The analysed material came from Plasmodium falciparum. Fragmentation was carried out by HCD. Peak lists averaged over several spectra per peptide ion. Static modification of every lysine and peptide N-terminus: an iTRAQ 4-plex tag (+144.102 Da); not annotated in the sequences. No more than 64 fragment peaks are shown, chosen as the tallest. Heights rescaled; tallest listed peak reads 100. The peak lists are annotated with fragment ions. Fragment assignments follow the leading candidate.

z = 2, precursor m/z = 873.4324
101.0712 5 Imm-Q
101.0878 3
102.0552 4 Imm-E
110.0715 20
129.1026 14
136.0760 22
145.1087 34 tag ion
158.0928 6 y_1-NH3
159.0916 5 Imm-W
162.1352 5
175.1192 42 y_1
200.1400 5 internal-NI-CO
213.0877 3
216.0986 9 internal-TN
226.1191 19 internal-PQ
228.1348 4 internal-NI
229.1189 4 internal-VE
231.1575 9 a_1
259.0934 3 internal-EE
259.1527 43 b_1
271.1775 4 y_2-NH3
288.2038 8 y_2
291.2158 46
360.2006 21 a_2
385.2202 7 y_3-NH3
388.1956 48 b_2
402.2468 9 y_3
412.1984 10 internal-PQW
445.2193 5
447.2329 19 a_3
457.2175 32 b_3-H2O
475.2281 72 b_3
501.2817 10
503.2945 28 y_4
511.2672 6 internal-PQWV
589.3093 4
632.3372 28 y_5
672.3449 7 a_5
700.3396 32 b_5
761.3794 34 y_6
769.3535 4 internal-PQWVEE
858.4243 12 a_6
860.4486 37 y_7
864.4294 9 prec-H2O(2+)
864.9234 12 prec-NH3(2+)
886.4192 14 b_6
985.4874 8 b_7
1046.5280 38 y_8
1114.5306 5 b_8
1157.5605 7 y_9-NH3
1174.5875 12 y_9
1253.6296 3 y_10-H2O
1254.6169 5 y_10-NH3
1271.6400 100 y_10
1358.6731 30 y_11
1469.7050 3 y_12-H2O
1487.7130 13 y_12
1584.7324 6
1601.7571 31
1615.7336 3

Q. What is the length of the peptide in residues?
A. Residue count: 13.

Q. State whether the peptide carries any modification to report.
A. No modification to report.

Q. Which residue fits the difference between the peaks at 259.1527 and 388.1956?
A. The residue mass of glutamate (E) is 129.0426, which matches the gap of 129.0429.

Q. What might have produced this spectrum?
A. NESPQWVEETNIR
Match confidence: 0.99

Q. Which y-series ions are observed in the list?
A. y1, y2, y3, y4, y5, y6, y7, y8, y9, y10, y11 and y12.